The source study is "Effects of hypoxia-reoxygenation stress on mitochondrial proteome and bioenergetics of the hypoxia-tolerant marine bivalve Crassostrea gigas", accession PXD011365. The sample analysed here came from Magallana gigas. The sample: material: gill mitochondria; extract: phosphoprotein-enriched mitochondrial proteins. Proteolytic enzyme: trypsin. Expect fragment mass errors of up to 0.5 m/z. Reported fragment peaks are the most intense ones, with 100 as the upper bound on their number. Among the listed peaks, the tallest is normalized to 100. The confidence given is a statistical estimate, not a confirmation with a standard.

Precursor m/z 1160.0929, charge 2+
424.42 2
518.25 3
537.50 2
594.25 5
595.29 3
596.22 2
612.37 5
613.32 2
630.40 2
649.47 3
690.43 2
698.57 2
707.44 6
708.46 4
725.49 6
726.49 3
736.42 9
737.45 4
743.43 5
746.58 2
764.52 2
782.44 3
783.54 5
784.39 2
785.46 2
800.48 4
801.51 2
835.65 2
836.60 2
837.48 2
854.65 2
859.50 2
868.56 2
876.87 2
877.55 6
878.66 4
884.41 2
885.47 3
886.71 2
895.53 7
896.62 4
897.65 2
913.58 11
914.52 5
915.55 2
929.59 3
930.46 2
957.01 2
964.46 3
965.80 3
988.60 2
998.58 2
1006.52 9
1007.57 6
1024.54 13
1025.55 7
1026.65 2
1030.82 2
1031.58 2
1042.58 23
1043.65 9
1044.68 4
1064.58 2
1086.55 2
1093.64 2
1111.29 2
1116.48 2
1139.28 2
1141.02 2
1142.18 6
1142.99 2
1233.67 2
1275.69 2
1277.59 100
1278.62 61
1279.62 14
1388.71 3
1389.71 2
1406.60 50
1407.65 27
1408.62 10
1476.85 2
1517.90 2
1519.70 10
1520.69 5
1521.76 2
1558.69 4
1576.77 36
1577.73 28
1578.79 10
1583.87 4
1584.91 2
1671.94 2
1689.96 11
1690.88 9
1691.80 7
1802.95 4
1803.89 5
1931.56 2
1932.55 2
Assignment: STSLQILGLEPSEEISMETVR
ID confidence: secure, 99%
PTMs: none | Elemental formula: C98H167N25O37S | Mass error: +1.6 ppm | Share of listed intensity explained: 67% | Bond coverage: 7 of 20 | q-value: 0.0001 | Taxon: Magallana gigas | Neutral mass: 2318.171 Da | Residues whose order the peaks leave open: S1-Q5, P11-E13, E14-R21
Fragment ions: b6-H2O at 612.37 | b7-H2O at 725.49 | b7 at 743.43 | b8-H2O at 782.44 | b8-NH3 at 783.54 | b8-NH3 isotope at 784.39 | b8 at 800.48 | b8 isotope at 801.51 | a9 at 885.47 | b9-H2O at 895.53 | b9 at 913.58 | b9 isotope at 914.52 | y8 at 964.46 | b10-H2O at 1024.54 | b10 at 1042.58 | b10 isotope at 1043.65 | y11 at 1277.59 | y11 isotope at 1278.62 | y12-H2O at 1388.71 | y12 at 1406.60 | y12 isotope at 1407.65 | y13 at 1519.70 | y13 isotope at 1520.69 | y14-H2O at 1558.69 | y14 at 1576.77 | y14 isotope at 1577.73 | y15 at 1689.96 | y15 isotope at 1690.88 | y16 at 1802.95